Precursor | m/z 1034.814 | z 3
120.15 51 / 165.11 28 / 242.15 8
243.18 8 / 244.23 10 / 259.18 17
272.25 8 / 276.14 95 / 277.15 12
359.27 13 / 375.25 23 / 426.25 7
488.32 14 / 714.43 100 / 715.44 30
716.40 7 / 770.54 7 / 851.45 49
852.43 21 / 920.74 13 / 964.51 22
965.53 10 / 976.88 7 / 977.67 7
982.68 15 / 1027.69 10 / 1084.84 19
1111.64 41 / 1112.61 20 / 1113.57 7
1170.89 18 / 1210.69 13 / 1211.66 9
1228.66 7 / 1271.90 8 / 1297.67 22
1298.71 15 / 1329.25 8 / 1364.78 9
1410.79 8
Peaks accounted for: 272.25 y(2), 359.27 y(3), 488.32 y(4), 714.43 y(6), 851.45 y(7), 426.25 y(7)++, 964.51 y(8), 1111.64 y(9), 1210.69 y(10), 1297.67 y(11), 1410.79 y(12), 770.54 y(13)++, 920.74 y(16)++, 976.88 y(17)++, 1027.69 y(18)++, 1084.84 y(19)++, 1170.89 y(21)++, 1271.90 y(23)++, 1329.25 y(24)++, 1364.78 y(25)++, 276.14 b(2), 375.25 b(3), 259.18 b(2)-NH3, 120.15 immonium F, 715.44 y(6) M+1, 852.43 y(7) M+1, 965.53 y(8) M+1, 1112.61 y(9) M+1, 1211.66 y(10) M+1, 1298.71 y(11) M+1
Call: FQVADSDGDNTLNADELSVFLHPEESPR 99%
Modified residues: none
Monoisotopic mass: 3101.4214 Da
Share of listed intensity explained: 86%
Cleavages seen: 20 of 27
Protein's organism: Exaiptasia diaphana

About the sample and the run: The specimen is from Exaiptasia diaphana. Sample details: material: host tissue fraction (symbionts removed). Protease used: trypsin. MS2 spectra: HCD, acquired on Orbitrap Fusion Lumos. MS2 resolution: low (0.5 m/z tolerance).